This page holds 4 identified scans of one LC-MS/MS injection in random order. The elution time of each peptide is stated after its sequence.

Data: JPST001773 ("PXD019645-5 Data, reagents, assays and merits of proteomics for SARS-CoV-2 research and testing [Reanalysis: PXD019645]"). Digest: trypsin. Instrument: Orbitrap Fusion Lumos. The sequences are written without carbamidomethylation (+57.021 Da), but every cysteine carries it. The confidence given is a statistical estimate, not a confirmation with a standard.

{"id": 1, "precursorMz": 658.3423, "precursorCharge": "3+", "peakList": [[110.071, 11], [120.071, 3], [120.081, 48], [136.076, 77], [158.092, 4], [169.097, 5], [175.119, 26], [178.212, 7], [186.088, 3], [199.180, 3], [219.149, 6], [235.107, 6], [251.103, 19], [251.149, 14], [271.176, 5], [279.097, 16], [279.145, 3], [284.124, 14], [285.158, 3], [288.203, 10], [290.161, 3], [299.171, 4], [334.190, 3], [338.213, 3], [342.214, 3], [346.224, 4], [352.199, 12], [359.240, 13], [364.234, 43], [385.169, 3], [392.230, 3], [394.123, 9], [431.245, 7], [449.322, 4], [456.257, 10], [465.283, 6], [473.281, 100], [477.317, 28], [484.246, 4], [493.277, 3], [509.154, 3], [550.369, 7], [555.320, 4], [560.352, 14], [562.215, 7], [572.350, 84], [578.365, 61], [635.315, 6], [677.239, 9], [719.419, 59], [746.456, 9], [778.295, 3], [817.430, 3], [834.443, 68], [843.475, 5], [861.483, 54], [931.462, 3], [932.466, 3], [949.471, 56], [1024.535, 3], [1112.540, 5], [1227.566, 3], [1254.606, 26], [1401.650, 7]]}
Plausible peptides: {"LIHLTPADYDDFVNAIR": "secure, 99%"}
Fragment assignments: imm. H = 110.071; imm. F = 120.081; imm. Y = 136.076; y(1)-NH3 = 158.092; int(PA) = 169.097; y(1) = 175.119; int(NA) = 186.088; a(2) = 199.180; int(DY-CO) = 251.103; int(IH) = 251.149; y(2)-NH3 = 271.176; int(DY) = 279.097; int(PAD) = 284.124; int(VNA) = 285.158; y(2) = 288.203; int(NAI) = 299.171; int(HLT-H2O) = 334.190; b(6)++ = 338.213; y(3)-NH3 = 342.214; b(3)-H2O = 346.224; int(HLT) = 352.199; y(3) = 359.240; b(3) = 364.234; int(TPAD) = 385.169; int(DYD) = 394.123; b(8)++ = 431.245; a(4) = 449.322; y(4)-NH3 = 456.257; int(IHLT) = 465.283; y(4) = 473.281; b(4) = 477.317; int(DYDD) = 509.154; a(5) = 550.369; y(5)-NH3 = 555.320; b(5)-H2O = 560.352; int(PADYD) = 562.215; y(5) = 572.350; b(5) = 578.365; int(PADYDD) = 677.239; y(6) = 719.419; b(7) = 746.456; y(7) = 834.443; b(8)-H2O = 843.475; b(8) = 861.483; y(8)-H2O = 931.462; y(8)-H2O 13C = 932.466; y(8) = 949.471; b(9) = 1024.535; y(9) = 1112.540; y(10) = 1227.566; b(11) = 1254.606
Elution time: 13.9 minutes

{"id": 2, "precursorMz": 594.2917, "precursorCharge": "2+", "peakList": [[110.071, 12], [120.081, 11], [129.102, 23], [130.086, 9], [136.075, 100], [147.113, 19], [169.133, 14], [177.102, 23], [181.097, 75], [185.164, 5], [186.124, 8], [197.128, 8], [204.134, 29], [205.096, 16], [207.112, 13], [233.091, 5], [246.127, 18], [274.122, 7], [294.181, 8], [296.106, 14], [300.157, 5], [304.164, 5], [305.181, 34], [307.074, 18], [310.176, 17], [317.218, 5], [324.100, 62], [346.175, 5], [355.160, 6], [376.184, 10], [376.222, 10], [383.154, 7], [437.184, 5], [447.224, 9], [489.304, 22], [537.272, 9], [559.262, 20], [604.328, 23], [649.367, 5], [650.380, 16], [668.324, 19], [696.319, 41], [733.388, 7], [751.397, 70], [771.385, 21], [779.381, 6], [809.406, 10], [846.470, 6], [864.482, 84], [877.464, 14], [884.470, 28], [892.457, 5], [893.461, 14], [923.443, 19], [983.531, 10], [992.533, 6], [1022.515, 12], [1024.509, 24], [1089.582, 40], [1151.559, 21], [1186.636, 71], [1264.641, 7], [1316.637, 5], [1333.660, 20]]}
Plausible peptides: {"YCIFDLATGK": "secure, 99%"}
Fragment assignments: imm. F = 120.081; y(1)-H2O = 129.102; y(1)-NH3 = 130.086; imm. Y = 136.075; y(1) = 147.113; y(2)-H2O = 186.124; y(2) = 204.134; int(CI-CO) = 246.127; int(CI) = 274.122; a(2) = 296.106; int(DLA) = 300.157; y(3) = 305.181; b(2) = 324.100; int(IFD) = 376.184; y(4) = 376.222; b(3) = 437.184; int(FDLA) = 447.224; y(5) = 489.304; y(6) = 604.328; y(7)-H2O = 733.388; y(7) = 751.397; y(8)-H2O = 846.470; y(8) = 864.482; y(9) = 1024.509
Elution time: 12.9 minutes

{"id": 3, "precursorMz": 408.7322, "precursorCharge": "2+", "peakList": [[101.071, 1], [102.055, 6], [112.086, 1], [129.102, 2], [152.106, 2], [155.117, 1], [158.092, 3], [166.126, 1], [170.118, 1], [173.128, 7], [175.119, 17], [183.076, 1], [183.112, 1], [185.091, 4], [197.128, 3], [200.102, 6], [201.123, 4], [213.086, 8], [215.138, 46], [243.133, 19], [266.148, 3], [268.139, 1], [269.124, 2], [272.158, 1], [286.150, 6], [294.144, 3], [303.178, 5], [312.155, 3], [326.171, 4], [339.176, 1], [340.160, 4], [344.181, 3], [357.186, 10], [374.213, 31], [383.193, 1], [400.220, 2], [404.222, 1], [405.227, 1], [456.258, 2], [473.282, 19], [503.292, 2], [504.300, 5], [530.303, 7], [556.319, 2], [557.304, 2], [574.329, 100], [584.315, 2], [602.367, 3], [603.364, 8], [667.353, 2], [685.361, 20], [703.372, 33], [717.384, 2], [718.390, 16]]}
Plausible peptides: {"LETVAQR": "secure, 99%"}
Fragment assignments: imm. Q = 101.071; imm. E = 102.055; imm. R-NH3 = 112.086; y(1)-NH3 = 158.092; int(TV-CO) = 173.128; y(1) = 175.119; int(TV-H2O) = 183.112; int(AQ) = 200.102; int(TV) = 201.123; a(2) = 215.138; b(2) = 243.133; int(TVA) = 272.158; y(2)-NH3 = 286.150; y(2) = 303.178; b(3)-H2O = 326.171; b(3) = 344.181; y(3)-NH3 = 357.186; y(3) = 374.213; prec-NH3++ = 400.220; y(4)-NH3 = 456.258; y(4) = 473.282; y(5)-H2O = 556.319; y(5)-NH3 = 557.304; y(5) = 574.329; y(6)-H2O = 685.361; y(6) = 703.372
Elution time: 3.6 minutes

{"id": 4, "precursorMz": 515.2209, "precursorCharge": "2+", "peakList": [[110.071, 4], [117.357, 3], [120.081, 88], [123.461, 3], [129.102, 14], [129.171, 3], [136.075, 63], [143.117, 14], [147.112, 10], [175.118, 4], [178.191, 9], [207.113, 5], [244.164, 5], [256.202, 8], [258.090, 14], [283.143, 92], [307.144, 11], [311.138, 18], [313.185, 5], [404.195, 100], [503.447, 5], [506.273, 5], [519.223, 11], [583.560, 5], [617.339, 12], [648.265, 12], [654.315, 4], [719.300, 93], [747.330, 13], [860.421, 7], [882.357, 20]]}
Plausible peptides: {"FYAEDPCK": "secure, 99%"}
Fragment assignments: imm. F = 120.081; y(1)-H2O = 129.102; imm. Y = 136.075; y(1) = 147.112; int(PC) = 258.090; a(2) = 283.143; y(2) = 307.144; b(2) = 311.138; y(3) = 404.195; y(4) = 519.223; y(5) = 648.265; y(6) = 719.300; y(7) = 882.357
Elution time: 5.7 minutes